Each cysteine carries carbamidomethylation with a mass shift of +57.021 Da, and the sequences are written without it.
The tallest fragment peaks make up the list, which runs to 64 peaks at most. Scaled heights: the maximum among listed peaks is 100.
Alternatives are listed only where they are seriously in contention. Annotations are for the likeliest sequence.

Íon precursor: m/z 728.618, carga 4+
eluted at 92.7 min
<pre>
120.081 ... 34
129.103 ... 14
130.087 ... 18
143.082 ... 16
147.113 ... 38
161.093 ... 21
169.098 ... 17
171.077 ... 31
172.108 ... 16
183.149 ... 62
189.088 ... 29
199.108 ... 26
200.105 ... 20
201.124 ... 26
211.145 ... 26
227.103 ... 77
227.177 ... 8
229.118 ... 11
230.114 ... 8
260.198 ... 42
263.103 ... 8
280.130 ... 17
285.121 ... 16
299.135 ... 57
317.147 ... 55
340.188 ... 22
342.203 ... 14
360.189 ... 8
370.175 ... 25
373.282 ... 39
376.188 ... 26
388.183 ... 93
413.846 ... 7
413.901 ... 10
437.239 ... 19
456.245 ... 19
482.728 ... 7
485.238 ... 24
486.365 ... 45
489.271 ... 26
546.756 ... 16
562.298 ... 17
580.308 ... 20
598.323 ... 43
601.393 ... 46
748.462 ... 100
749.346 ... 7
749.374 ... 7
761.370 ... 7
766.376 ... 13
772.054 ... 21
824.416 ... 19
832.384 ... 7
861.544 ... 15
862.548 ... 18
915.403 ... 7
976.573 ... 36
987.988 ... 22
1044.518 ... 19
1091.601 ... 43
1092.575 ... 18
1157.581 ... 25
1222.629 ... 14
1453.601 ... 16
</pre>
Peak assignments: {"y1 +K": 147.113, "y2 +I": 260.198, "y3 +L": 373.282, "y4 +I": 486.365, "y5 +D": 601.393, "y6 +F": 748.462, "y7 +L": 861.544, "y8 +D": 976.573, "y9 +D": 1091.601, "y17++": 987.988, "y18++ +I": 1044.518, "y20++ +PE": 1157.581, "y20+++": 772.054, "b2 +ST": 189.088, "b3 +Q": 317.147, "b4 +A": 388.183, "b5 +P": 485.238, "b6 +L": 598.323, "b8 +PE": 824.416, "y1-H2O": 129.103, "y1-NH3": 130.087, "b2-H2O": 171.077, "b3-H2O": 299.135, "b4-H2O": 370.175, "b6-H2O": 580.308, "a2": 161.093, "a4": 360.189, "int AP": 169.098, "int QA-CO": 172.108, "int PL-CO": 183.149, "int PE-CO": 199.108, "int QA": 200.105, "int IS": 201.124, "int PL": 211.145, "int PE": 227.103, "int IL": 227.177, "int DL": 229.118, "int TQ": 230.114, "int FD": 263.103, "int LPE": 340.188, "int DIL": 342.203, "int DLF": 376.188, "int PLPE": 437.239, "int LFDI": 489.271, "immonium F": 120.081}
Match: STQAPLPEISNAHSQQMDDLFDILIK (confidence 0.99)
Mods: none; Theoretical neutral mass: 2910.4433 Da; Bonds covered: 16 of 25; Source protein: Myocardin-related transcription factor B (MRTFB, Q9ULH7); Position in protein: 883-908; Measured neutral mass: 2910.443 Da; Order not shown by the fragments: S1-T2, P7-E8, S10-M17

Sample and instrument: Sample from Homo sapiens. Sample conditions: method: LC-MS/MS Q Exactive. For digestion, trypsin was used. Acquired with HCD fragmentation.